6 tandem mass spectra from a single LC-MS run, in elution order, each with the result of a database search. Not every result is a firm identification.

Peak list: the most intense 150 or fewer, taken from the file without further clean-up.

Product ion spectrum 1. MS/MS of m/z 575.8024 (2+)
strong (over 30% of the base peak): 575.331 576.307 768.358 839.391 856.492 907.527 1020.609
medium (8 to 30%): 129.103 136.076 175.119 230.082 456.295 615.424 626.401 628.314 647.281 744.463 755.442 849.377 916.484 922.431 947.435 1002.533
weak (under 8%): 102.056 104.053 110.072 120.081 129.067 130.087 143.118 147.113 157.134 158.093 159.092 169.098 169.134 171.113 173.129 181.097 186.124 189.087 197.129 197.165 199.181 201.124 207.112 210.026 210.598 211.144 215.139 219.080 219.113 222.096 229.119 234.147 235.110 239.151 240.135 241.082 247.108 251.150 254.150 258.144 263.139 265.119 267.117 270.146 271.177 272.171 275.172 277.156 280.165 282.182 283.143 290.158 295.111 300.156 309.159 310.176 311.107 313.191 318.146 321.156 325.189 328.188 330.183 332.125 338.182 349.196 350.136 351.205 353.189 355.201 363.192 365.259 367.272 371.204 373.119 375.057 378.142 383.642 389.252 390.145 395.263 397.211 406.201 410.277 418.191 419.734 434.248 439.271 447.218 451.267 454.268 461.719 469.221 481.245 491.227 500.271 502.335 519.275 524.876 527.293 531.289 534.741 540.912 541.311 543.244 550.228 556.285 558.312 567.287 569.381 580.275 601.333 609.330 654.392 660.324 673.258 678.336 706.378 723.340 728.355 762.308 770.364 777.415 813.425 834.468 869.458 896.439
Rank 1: unidentified
Several fragments fit a peptide of similar m/z: KLYELIITR [z=2] - y1 175.119, y3 389.252, y4 502.335, y6 744.463, y7 907.527, y8 1020.609

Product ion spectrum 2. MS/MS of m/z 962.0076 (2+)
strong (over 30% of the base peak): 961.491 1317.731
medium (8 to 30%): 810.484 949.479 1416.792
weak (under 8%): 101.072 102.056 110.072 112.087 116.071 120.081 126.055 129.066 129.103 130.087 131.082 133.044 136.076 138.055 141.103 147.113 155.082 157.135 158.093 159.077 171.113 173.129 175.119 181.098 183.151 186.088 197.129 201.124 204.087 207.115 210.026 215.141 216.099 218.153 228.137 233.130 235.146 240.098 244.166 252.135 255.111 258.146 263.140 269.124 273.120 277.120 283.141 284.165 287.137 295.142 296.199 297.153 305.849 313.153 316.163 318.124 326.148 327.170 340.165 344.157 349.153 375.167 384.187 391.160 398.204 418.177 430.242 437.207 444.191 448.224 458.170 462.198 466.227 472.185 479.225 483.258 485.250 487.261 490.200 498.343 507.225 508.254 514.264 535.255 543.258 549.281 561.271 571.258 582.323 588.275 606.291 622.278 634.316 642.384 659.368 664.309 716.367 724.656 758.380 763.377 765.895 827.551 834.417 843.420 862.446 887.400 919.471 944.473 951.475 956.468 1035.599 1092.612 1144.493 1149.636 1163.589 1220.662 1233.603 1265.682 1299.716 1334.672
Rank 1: unassigned

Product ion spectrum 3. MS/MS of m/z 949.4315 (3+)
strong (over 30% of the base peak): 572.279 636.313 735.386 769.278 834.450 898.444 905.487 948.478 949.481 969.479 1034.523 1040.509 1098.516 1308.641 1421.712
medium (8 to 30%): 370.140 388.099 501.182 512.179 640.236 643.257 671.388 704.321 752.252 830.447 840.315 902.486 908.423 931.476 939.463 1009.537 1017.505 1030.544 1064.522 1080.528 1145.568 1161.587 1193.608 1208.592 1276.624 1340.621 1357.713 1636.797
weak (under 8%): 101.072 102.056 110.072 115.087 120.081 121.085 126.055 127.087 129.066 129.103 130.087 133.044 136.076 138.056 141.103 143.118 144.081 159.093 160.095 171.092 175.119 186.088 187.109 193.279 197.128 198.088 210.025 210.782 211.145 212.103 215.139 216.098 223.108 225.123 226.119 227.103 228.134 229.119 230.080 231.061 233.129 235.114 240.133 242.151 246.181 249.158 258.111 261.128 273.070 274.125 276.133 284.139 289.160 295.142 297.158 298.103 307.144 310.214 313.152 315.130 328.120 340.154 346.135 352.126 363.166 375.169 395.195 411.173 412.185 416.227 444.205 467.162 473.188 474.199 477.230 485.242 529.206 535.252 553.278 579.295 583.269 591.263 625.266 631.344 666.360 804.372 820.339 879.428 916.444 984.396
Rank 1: none found

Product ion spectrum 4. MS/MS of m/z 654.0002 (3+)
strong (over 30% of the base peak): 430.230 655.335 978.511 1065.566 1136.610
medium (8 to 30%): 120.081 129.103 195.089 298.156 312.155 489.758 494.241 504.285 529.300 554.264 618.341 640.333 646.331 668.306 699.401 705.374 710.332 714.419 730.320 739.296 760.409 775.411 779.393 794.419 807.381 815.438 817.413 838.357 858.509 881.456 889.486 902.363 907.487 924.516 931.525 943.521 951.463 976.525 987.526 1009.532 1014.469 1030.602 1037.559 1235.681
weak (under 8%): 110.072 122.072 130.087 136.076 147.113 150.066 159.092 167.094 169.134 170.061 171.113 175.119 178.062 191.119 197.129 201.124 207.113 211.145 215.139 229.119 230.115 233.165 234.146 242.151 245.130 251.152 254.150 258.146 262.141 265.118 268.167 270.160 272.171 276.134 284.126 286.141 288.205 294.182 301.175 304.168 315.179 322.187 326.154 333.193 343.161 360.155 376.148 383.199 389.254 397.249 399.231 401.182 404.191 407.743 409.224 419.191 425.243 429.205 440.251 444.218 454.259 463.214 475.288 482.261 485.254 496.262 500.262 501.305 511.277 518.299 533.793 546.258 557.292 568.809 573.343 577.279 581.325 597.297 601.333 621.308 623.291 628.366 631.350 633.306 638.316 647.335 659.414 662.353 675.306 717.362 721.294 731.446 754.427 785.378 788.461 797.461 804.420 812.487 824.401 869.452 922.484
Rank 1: unidentified
Several fragments fit a peptide of similar m/z: GHPVDLGVFSHIAVVPADK [z=3] - y1 147.113, b2 195.089, y2 262.141, y4 430.230, y5 529.300, y6 628.366, y7 699.401, b8 775.411, y8 812.487, b9 922.484

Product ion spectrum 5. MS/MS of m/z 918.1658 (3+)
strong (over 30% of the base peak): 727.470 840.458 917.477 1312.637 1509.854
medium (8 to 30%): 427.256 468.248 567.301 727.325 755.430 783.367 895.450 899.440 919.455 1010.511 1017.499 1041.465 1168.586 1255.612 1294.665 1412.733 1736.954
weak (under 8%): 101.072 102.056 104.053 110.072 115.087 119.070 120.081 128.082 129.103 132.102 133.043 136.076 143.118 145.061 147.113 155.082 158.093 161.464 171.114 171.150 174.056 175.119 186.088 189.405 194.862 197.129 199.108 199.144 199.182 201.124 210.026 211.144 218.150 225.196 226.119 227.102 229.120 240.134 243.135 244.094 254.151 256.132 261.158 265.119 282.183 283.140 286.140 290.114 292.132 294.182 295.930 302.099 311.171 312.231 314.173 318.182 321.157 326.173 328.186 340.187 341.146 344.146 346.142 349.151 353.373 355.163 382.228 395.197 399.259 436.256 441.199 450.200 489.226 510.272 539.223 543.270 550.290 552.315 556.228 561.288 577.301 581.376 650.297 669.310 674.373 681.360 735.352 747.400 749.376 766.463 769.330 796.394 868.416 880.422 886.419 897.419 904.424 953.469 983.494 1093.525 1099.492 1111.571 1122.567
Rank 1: NAYTPQEIVGGIPDSEQLLPELLKK (strong)
Modified residues: none
Chemical formula: C124H202N30O40
Error: +2.2 ppm
Intensity explained: 23%
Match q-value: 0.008
Taxon: Homo sapiens
What each peak is:
- 147.113: y1
- 727.470: y6
- 1509.854: y13
- 755.430: y13^2+
- 186.088: b2
- 349.151: b3
- 450.200: b4
- 129.103: y1-H2O
- 158.093: a2
- 321.157: a3
- 326.173: internal IPD
- 340.187: internal LPE
- 355.163: internal PQE
- 468.248: internal PQEI
- 101.072: Imm-Q
- 102.056: Imm-E
- 136.076: Imm-Y

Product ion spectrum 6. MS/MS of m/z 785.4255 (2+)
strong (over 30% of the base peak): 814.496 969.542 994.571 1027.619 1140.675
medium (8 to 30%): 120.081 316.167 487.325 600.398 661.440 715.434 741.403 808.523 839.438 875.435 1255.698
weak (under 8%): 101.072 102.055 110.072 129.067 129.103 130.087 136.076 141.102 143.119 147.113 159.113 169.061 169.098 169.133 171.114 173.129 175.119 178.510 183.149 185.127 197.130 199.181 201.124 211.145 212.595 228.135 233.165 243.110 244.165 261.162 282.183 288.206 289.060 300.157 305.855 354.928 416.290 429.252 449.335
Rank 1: SVQNFGEFFLLLR (weak)
What each peak is:
- 175.119: y1
- 288.206: y2
- 661.440: y5
- 808.523: y6
- 994.571: y8
- 1255.698: y10
- 169.098: b2-H2O
- 159.113: a2
- 101.072: Imm-Q
- 102.055: Imm-E
- 120.081: Imm-F
Looks chimeric with: IPAFLNVVDIAGLVK [z=2] - y1 147.113, b2 211.145, b3 282.183, y4 416.290, b4 429.252, y5 487.325, y7 715.434, b9 969.542, y10 1027.619

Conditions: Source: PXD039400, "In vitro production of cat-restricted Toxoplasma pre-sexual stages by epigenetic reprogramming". Species in the dataset: Homo sapiens and Toxoplasma gondii RH. The sample: strain: RH AP2XII-1 mAID / AP2XI-2 mAID; material: infected human foreskin fibroblast cells; genotype: AP2XII-1 and AP2XI-2 conditional double knockdown (auxin-inducible degron); treatment: indole-3-acetic acid (AP2 depletion); time: 48 h; medium: DMEM with 10% fetal bovine serum. Protein digestion was performed with trypsin. Run on Q Exactive HF.